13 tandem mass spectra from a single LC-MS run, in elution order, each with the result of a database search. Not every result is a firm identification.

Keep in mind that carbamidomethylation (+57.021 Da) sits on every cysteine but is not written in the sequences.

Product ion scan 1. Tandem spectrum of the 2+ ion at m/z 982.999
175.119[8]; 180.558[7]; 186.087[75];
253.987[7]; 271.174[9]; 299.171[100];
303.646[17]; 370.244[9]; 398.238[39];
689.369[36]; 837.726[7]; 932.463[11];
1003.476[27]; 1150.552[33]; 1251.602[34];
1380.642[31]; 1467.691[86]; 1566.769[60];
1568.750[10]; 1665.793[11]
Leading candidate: ANLVVSETFANEGPTMKR as its M+1 isotope, probability 99%
Theoretical neutral mass: 1962.9833 Da
Peak annotations: y1 175.119 | y6 689.369 | y8 932.463 | y10 1150.552 | y11 1251.602 | y12 1380.642 | y13 1467.691 | y14 1566.769 | b2 186.087 | b3 299.171 | b4 398.238 | a3 271.174 | a4 370.244

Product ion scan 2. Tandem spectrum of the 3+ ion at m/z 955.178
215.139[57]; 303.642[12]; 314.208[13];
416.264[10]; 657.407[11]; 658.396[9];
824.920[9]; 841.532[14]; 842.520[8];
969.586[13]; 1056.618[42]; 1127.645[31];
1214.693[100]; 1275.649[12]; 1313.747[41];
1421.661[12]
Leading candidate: TLVYQSTRDENNKVSASQAILQGLAR as its M+1 isotope, probability 90%
Theoretical neutral mass: 2861.4995 Da
Peak annotations: y4 416.264 | y6 657.407 | y8 841.532 | y9 969.586 | y10 1056.618 | y11 1127.645 | y12 1214.693 | y13 1313.747 | b2 215.139 | b3 314.208 | b12 1421.661 | b14++ 824.920

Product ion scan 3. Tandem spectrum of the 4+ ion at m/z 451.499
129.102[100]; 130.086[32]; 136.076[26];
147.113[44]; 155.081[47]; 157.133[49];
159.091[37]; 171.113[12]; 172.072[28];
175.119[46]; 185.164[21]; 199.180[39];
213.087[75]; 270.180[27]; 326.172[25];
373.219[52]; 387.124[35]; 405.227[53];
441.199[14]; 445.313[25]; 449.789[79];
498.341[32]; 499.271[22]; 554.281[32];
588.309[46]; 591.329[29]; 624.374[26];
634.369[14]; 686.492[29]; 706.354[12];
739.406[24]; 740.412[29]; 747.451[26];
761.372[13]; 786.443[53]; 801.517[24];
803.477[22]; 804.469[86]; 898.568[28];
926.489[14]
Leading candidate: GNEFDELVPDIKGLKK as its M+1 isotope, probability 90%
Theoretical neutral mass: 1800.9622 Da
Peak annotations: y1 147.113 | y4 445.313 | y6 686.492 | y7 801.517 | y8 898.568 | y8++ 449.789 | b2 172.072 | y1-H2O 129.102 | y1-NH3 130.086 | int PDI 326.172 | int PDIKGL 624.374

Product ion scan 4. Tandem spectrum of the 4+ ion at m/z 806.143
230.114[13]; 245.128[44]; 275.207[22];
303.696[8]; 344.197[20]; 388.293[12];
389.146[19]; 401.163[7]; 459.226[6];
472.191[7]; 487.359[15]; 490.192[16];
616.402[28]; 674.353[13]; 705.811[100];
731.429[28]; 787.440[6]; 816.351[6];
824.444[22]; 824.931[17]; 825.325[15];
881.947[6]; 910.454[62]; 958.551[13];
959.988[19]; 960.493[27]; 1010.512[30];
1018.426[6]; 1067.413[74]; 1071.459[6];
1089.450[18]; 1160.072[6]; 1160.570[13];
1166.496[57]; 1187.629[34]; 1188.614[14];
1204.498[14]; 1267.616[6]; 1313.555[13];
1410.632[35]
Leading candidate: SDWTQADVDALTVGDSSTGKGGDNLN[+0.9840]EVLKK, probability 95%
Theoretical neutral mass: 3220.5372 Da
Peak annotations: y2 275.207 | y3 388.293 | y4 487.359 | y5 616.402 | y6 731.429 | y8 958.551 | y11 1187.629 | y17++ 881.947 | y18++ 910.454 | y19++ 959.988 | y20++ 1010.512 | y23++ 1160.072 | b3 389.146 | b4 490.192 | b10 1089.450 | int TQ 230.114 | int ADVD 401.163 | y19++ isotope 960.493 | y23++ isotope 1160.570

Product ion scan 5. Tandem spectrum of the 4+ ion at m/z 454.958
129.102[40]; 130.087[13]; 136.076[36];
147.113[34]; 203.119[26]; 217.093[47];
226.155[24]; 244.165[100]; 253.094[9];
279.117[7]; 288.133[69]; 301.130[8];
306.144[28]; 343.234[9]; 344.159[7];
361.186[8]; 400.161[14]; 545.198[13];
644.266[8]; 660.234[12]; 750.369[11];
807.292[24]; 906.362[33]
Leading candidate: GTFMMVFDHYEDVPK as its M+1 isotope, probability 90%
Theoretical neutral mass: 1814.8008 Da
Peak annotations: y1 147.113 | y2 244.165 | y3 343.234 | y6 750.369 | b3 306.144 | y1-H2O 129.102 | y1-NH3 130.087 | y2-H2O 226.155 | b3-H2O 288.133 | int DH 253.094 | int FM 279.117 | int HY 301.130 | int FDH 400.161 | int DHYE 545.198 | immonium Y 136.076

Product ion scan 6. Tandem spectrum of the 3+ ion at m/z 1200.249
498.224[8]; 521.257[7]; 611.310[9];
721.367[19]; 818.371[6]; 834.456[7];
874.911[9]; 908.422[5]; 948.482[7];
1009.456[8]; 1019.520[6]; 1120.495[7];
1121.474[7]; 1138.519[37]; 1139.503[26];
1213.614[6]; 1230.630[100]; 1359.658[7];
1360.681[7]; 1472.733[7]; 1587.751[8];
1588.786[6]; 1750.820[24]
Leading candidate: HKNEDGNLTEPSAQNLVYDLEPNANLSLTTDGK as its M+1 isotope, probability 90%
Theoretical neutral mass: 3596.7231 Da
Peak annotations: y5 521.257 | y7 721.367 | y8 834.456 | y9 948.482 | y10 1019.520 | y12 1230.630 | y13 1359.658 | y14 1472.733 | y15 1587.751 | y16 1750.820 | b8 908.422 | b9 1009.456 | b10 1138.519 | b15++ 818.371 | b16++ 874.911 | y12-NH3 1213.614 | b10-H2O 1120.495 | b10-NH3 1121.474 | int PSAQNL 611.310

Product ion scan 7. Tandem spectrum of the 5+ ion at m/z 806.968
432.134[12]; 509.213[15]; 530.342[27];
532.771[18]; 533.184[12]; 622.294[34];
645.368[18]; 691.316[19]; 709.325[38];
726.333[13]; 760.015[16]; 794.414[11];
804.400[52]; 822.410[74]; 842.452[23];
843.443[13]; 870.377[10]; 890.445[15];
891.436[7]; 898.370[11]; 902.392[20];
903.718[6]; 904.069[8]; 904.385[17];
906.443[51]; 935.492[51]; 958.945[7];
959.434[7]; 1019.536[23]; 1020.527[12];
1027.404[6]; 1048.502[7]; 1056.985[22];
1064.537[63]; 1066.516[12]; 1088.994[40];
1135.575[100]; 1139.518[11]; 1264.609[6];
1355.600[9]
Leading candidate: AANDHLSILEAWSDNDTPYLHDDGDNMINM[+15.9949]DNKLR as its M+1 isotope, probability 90%
Theoretical neutral mass: 4028.7905 Da
Peak annotations: y4 530.342 | y5 645.368 | y7 906.443 | y8 1019.536 | y10 1264.609 | y15++ 902.392 | y16++ 958.945 | y18++ 1088.994 | y18+++ 726.333 | y19++ 1139.518 | y19+++ 760.015 | y23+++ 903.718 | b5 509.213 | b6 622.294 | b7 709.325 | b8 822.410 | b9 935.492 | b10 1064.537 | b10++ 532.771 | b11 1135.575 | y7-CH4SO 842.452 | b7-H2O 691.316 | b8-H2O 804.400 | a8 794.414 | int SDND 432.134

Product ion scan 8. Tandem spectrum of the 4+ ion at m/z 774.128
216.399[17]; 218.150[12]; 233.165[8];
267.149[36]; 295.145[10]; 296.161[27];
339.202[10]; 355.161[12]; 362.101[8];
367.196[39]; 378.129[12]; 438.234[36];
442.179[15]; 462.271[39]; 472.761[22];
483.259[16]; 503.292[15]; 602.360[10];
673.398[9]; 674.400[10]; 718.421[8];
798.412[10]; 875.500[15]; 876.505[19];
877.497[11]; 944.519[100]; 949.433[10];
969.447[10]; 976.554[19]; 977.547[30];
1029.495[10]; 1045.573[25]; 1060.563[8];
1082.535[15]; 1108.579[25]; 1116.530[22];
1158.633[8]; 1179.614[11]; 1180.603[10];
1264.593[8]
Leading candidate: FFM[+15.9949]VDKQGLLFDDMDDLTPEQKPFAK as its M+2 isotope, probability 90%
Theoretical neutral mass: 3090.4718 Da
Peak annotations: y2 218.150 | y4 462.271 | y6 718.421 | y8 944.519 | y8++ 472.761 | y9 1045.573 | b2 295.145 | b3 442.179 | b8 969.447 | b9 1082.535 | a2 267.149 | int PEQ 355.161 | int DDM 362.101 | int FDD 378.129

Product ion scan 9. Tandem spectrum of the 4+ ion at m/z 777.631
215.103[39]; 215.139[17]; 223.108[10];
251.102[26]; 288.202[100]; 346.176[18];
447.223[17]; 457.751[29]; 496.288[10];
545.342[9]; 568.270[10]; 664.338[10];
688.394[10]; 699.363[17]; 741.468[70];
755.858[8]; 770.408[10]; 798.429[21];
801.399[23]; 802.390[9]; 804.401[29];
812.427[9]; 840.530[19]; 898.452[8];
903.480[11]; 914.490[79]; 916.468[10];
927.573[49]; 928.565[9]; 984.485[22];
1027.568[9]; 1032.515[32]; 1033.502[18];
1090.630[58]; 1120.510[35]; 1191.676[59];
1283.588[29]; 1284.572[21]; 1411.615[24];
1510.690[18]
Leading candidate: VDAN[+0.9840]GKLIGDPTETALVQYGFDHNFDIR as its M+1 isotope, probability 90%
Theoretical neutral mass: 3105.5043 Da
Peak annotations: y2 288.202 | y5 664.338 | y6 801.399 | y9 1120.510 | y10 1283.588 | y11 1411.615 | y12 1510.690 | y12++ 755.858 | y15++ 898.452 | b2 215.103 | b7 699.363 | b10 984.485 | b6-H2O 568.270 | b18-H2O++ 903.480

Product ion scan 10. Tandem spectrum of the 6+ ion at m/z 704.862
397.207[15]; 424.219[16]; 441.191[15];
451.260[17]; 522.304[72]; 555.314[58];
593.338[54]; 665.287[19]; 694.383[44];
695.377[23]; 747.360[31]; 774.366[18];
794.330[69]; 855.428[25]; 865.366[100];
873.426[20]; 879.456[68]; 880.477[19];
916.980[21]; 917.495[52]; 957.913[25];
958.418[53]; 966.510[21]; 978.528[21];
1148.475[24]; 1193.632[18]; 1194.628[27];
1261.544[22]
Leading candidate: SHPDEVEAPEGITFEVPTATAIVVN[+0.9840]GINKEVVGQTAAYIR as its M+1 isotope, probability 70%; else SHPDEVEAPEGITFEVPTATAIVVNGIN[+0.9840]KEVVGQTAAYIR as its M+1 isotope, probability 15%
Peak annotations (top candidate): y3 451.260 | y4 522.304 | y5 593.338 | y6 694.383 | y8 879.456 | y9 978.528 | y17++ 916.980 | y18++ 966.510 | b6 665.287 | b7 794.330 | b8 865.366 | b11 1148.475 | b12 1261.544 | int VEAP 397.207

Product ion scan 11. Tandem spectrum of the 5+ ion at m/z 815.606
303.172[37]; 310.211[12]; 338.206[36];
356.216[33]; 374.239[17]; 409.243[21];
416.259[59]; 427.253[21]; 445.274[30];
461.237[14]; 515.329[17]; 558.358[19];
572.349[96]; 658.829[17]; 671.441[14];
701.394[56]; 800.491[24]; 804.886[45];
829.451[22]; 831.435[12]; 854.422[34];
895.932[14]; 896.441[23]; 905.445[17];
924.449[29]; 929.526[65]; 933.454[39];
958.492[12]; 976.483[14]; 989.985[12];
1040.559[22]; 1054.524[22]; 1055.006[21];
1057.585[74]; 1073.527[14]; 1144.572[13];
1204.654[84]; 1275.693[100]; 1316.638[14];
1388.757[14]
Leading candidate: LVNASHVSLE[+14.0157]HDYEVTGIELDTLAHTAWEQEGVLGAR, probability 15%; else LVNASHVSLEHDYE[+14.0157]VTGIELDTLAHTAWEQEGVLGAR, probability 15%; else LVNASHVSLEHD[+14.0157]YEVTGIELDTLAHTAWEQEGVLGAR, probability 5%
Positional isomers that this scan does not fully resolve.
Peak annotations (top candidate): y3 303.172 | y4 416.259 | y5 515.329 | y6 572.349 | y7 701.394 | y8 829.451 | y9 958.492 | y10 1144.572 | b12 1316.638 | b12++ 658.829 | b14++ 804.886 | b15++ 854.422 | b17++ 933.454 | b18++ 989.985 | b19++ 1054.524 | b16-H2O++ 895.932 | b16-NH3++ 896.441 | b17-H2O++ 924.449 | int IEL-H2O 338.206 | int IEL 356.216

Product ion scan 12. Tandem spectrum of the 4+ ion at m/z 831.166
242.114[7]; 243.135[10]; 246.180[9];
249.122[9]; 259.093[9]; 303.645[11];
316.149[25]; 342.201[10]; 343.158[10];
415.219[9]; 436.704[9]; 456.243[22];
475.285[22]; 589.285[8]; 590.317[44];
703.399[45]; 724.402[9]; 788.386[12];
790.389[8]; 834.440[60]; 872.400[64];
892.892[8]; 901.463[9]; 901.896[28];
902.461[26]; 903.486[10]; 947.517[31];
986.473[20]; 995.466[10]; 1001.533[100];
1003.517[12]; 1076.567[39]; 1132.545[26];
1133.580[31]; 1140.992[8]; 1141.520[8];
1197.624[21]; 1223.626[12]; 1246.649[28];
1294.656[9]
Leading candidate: no peptide assigned

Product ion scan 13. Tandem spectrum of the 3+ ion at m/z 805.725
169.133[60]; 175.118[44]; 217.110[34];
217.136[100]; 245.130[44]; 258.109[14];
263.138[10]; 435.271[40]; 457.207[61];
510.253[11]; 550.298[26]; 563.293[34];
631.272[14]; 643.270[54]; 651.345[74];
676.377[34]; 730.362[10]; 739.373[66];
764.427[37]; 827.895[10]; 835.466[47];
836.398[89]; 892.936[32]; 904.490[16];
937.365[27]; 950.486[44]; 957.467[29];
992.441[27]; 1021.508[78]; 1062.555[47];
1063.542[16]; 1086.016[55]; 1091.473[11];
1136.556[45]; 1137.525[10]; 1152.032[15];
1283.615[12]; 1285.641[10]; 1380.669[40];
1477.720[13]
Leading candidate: IMEQEIPEVFDGTVEIMSVAR, carrying a sodium ion in place of a proton (+21.982 Da) at an undetermined site, probability 90%
Peak annotations: y1 175.118 | y5 563.293 | y6 676.377 | y8 904.490 | y10 1062.555 | y15++ 836.398 | y16++ 892.936 | y17++ 957.467 | y18++ 1021.508 | y19++ 1086.016 | b2 245.130 | b5 631.272 | b8 992.441 | y15-NH3++ 827.895 | a2 217.136 | int EQ 258.109

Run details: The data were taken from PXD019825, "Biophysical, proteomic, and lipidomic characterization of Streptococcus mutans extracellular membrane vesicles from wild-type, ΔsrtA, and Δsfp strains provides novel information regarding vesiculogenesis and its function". Derived from Streptococcus mutans serotype C. Experimental condition: material: cytoplasmic membrane; medium: Terleckyj defined medium; genotype: srtA deletion. The digesting enzyme was trypsin. These spectra were measured on Q Exactive HF.